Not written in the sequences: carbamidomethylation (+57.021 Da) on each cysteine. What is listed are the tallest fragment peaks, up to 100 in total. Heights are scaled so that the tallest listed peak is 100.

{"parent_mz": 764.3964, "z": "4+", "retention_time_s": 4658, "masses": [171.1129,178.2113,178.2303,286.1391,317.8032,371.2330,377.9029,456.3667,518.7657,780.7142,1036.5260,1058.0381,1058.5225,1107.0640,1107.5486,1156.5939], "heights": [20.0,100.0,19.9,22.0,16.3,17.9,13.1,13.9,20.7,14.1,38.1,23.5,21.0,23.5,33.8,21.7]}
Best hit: GLDLSSGLVVTSLCK[GG]SSSLPASQNNLRH
Certainty: weak, 60%
Other contenders: none close
Assignments: 171.11: b2, 286.14: b3, 518.77: y9++, 1036.53: y9, 1107.06: y19++, 1156.59: y20++

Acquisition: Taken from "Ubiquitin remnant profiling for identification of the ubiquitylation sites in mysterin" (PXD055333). The sample derives from Homo sapiens. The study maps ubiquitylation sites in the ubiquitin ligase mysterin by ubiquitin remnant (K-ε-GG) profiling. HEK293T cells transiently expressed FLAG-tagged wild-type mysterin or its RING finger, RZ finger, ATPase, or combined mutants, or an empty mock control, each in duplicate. The sample: strain: HEK293T; material: cells; genotype: mysterin ATPase mutant (K2426A/K2775A) overexpression; extract: K-ε-GG ubiquitin remnant peptide enrichment. Digest: trypsin. Measured on Orbitrap Fusion Lumos (HCD).